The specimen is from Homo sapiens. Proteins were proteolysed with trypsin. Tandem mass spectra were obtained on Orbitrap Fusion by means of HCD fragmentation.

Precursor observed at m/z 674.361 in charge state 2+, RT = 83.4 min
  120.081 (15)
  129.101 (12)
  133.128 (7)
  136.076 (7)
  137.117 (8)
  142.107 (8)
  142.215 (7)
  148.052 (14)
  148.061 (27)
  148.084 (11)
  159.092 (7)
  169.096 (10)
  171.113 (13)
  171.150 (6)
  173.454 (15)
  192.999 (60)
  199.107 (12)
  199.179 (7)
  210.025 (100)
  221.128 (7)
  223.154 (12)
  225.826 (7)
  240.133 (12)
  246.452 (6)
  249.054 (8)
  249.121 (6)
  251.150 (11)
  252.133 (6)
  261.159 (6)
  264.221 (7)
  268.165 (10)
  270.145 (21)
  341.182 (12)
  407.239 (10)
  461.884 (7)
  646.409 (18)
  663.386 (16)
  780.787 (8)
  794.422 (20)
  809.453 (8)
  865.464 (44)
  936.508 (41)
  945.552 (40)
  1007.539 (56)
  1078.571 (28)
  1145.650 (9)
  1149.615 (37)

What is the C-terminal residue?
R, that is, arginine.

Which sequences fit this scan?
1. TPAAAAAMNLASPR(+6) (99%)

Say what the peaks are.
| m/z | ion |
|---|---|
| 663.386 | y6 |
| 794.422 | y7 |
| 865.464 | y8 |
| 936.508 | y9 |
| 1007.539 | y10 |
| 1078.571 | y11 |
| 1149.615 | y12 |
| 199.107 | b2 |
| 270.145 | b3 |
| 341.182 | b4 |
| 252.133 | b3-H2O |
| 171.113 | a2 |
| 240.133 | int(PAA) |

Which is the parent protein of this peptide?
Serine/arginine repetitive matrix protein 2 (SRRM2, Q9UQ35), residues 2261 to 2274.

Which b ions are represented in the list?
b2, b3 and b4.

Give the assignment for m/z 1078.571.
Identity of m/z 1078.571: y11 - the last 11 residues (AAAAMNLASPR), charge 1+.

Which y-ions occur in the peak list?
y6, y7, y8, y9, y10, y11 and y12.